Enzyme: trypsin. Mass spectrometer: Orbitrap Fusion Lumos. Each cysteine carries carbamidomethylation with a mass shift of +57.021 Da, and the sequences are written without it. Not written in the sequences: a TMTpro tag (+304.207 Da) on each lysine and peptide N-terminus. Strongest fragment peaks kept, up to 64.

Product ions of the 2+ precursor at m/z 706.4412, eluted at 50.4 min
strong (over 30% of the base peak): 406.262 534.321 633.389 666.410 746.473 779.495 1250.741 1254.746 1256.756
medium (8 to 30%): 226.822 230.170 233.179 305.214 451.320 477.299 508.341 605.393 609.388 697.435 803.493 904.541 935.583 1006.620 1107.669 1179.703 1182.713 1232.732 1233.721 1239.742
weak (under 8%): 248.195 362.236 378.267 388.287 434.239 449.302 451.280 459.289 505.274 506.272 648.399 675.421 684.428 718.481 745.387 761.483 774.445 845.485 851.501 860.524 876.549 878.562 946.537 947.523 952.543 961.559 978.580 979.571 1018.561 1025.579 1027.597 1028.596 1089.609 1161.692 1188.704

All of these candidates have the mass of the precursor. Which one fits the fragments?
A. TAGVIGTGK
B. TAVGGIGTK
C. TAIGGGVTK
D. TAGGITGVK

Option A: TAGVIGTGK. Totals of matched b and y ions: 16 for A, 11 for B, 7 for C and 8 for D.

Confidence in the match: very strong
What each peak is: 305.214 tag ion | 378.267 a1+ | 406.262 b1+ | 449.302 a2+ | 451.320 y1+ | 459.289 b2-H2O+ | 477.299 b2+ | 508.341 y2+ | 534.321 b3+ | 605.393 a4+ | 609.388 y3+ | 633.389 b4+ | 648.399 y4-H2O+ | 666.410 y4+ | 697.435 parent-H2O++ | 718.481 a5+ | 746.473 b5+ | 761.483 y5-H2O+ | 779.495 y5+ | 803.493 b6+ | 876.549 a7+ | 878.562 y6+ | 904.541 b7+ | 935.583 y7+ | 961.559 b8+ | 1006.620 y8+